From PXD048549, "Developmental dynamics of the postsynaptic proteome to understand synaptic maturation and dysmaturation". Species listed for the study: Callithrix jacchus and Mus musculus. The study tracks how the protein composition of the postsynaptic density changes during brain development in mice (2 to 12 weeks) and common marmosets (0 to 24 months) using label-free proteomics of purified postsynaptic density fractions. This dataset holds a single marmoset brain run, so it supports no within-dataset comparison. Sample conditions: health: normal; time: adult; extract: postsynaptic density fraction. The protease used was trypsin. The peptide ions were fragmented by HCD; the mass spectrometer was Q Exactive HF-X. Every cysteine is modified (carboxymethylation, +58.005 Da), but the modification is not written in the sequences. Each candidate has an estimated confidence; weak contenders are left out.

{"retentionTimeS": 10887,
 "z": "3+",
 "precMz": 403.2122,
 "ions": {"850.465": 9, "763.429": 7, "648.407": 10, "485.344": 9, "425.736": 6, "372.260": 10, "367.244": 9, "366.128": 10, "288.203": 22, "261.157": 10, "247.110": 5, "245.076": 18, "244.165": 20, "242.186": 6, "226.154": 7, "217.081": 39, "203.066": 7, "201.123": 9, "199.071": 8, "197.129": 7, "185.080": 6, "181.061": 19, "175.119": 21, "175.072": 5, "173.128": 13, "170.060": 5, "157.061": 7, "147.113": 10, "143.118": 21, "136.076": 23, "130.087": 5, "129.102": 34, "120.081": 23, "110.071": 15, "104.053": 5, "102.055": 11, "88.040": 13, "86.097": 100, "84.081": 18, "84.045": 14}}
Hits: {"DELSDYLKPK": "near certain"}
Molecular formula: C54H86N12O19; Calculated mass: 1206.6132 Da; Backbone bonds with an ion: 8 of 9
Peak identities:
m/z 86.097: immonium L/I
m/z 217.081: a2
m/z 129.102: y1-H2O
m/z 136.076: immonium Y
m/z 244.165: y2
m/z 84.081: immonium K-NH3
m/z 245.076: b2
m/z 84.045: immonium E-H2O
m/z 173.128: int LS-CO
m/z 88.040: a1
m/z 102.055: immonium E
m/z 648.407: y5
m/z 372.260: y3
m/z 147.113: y1
m/z 366.128: int SDY
m/z 850.465: y7
m/z 201.123: int LS
m/z 485.344: y4
m/z 226.154: y2-H2O
m/z 763.429: y6
m/z 203.066: int SD
m/z 242.186: int LK
m/z 425.736: y7++
m/z 175.072: int SD-CO
m/z 130.087: y1-NH3